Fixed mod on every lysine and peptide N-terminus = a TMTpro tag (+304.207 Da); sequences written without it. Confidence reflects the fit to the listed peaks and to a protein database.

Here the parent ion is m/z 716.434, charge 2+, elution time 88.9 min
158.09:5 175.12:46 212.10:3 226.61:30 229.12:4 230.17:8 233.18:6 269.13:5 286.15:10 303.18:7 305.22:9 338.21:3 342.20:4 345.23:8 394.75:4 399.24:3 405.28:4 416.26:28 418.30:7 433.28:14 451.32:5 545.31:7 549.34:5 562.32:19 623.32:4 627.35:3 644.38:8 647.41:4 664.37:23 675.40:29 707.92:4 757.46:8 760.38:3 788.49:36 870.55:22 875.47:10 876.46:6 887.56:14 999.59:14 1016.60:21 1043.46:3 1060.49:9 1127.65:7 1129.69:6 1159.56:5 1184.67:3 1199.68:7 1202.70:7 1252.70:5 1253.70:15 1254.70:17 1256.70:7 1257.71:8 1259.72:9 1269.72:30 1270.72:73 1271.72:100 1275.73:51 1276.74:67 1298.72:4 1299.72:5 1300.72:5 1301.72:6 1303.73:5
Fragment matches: y1 +R = 175.12 | y2 +Q = 303.18 | y3 +I = 416.26 | y4 +E = 545.31 | y5 +V = 644.38 | y6 +L = 757.46 | y7 +L = 870.55 | y8 +E = 999.59 | b1 +Q = 433.28 | b2 +E = 562.32 | b3 +L = 675.40 | b4 +L = 788.49 | b5 +V = 887.56 | b6 +E = 1016.60 | b7 +I = 1129.69 | y1-NH3 = 158.09 | y2-NH3 = 286.15 | y3-NH3 = 399.24 | y5-NH3 = 627.35 | a1 = 405.28 | a3 = 647.41 | parent-NH3^2 = 707.92 | internal LVE = 342.20 | whole tag = 305.22
Putative peptide: QELLVEIQR - confident, 99%
Modifications: only the fixed ones
Formula: C57[13C]7H111N15[15N]2O19
Calculated monoisotopic mass: 1430.8418 Da
Backbone bonds with an ion: 8 of 8
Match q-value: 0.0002
Protein's organism: Mus musculus
Measured neutral mass: 1430.853 Da
Order taken from the database: none
Probable second peptide in the scan: IMDPNIVGNEHYDVAR, charge 3, m/z 716.37; its peaks: y3 = 345.23 | b2 = 549.34 | y5 = 623.32 | b3 = 664.37 | y6 = 760.38 | b5 = 875.47 | y9 = 1060.49 | y10 = 1159.56

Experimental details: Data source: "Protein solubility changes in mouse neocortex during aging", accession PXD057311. organism=Mus musculus. The sample: run type: fraction series; material: neocortex; fraction: basic pH fraction 64. Digestion: trypsin. Fragmentation: HCD; instrument: Orbitrap Exploris 480.